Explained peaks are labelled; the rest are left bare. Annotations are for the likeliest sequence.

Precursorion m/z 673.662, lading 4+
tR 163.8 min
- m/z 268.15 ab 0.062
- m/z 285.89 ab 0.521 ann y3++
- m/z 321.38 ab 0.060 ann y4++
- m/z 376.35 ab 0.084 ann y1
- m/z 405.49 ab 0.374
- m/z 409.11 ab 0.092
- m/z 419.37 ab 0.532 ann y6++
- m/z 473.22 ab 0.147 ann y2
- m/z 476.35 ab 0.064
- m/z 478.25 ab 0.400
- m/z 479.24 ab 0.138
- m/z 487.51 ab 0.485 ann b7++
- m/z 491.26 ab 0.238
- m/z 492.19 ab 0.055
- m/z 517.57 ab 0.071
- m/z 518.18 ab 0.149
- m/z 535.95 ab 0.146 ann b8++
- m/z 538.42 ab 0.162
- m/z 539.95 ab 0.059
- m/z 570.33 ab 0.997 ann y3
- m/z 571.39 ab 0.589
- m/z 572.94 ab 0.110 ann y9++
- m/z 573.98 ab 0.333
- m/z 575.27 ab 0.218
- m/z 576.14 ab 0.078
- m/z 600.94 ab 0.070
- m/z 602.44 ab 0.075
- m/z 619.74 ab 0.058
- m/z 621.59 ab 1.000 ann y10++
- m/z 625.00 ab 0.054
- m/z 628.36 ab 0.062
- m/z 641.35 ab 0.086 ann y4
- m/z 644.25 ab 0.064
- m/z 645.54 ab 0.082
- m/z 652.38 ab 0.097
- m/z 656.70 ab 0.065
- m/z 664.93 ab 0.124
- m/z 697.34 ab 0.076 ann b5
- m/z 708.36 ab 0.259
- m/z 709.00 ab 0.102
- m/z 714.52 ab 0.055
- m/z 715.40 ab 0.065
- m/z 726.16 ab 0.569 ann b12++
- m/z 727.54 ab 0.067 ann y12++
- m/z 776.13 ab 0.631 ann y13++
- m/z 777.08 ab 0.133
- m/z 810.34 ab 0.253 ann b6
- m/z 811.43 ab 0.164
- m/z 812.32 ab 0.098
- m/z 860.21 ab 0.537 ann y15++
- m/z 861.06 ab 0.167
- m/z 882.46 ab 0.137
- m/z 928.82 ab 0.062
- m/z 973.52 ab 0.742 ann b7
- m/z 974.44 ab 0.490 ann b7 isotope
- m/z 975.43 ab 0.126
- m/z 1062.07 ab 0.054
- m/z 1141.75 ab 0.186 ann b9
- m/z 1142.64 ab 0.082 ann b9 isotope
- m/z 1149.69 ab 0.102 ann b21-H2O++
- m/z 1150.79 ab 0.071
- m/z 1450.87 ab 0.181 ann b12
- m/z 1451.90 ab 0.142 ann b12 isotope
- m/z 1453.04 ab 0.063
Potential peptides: {"[TMT6plex]-APIDALYPAPLVPPPLPVAPPK[TMT6plex]": "high"}
PTMs: a TMT 6/10/11-plex tag on the N-terminus and a TMT 6/10/11-plex tag on K22
Elemental formula: C126[13C]8H213N25[15N]2O30
Intensity explained: 60%
Backbone bonds with an ion: 13 of 21
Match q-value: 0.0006
Protein match: Uncharacterized protein (PAPYR_12597, A0ABQ8U1M0)
Precursor neutral mass: 2690.619 Da
Order not shown by the fragments: A1-A5, L11-V12, P14-L16, P17-V18

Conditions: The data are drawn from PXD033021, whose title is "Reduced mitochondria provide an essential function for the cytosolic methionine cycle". The sample under study is from Paratrimastix pyriformis. Sample details: material: cells; tmt channels: differential centrifugation subcellular fractions (LOPIT). The proteins were cleaved with trypsin. These are CID spectra acquired on Orbitrap Fusion. MS2 resolution: low (0.5 m/z tolerance).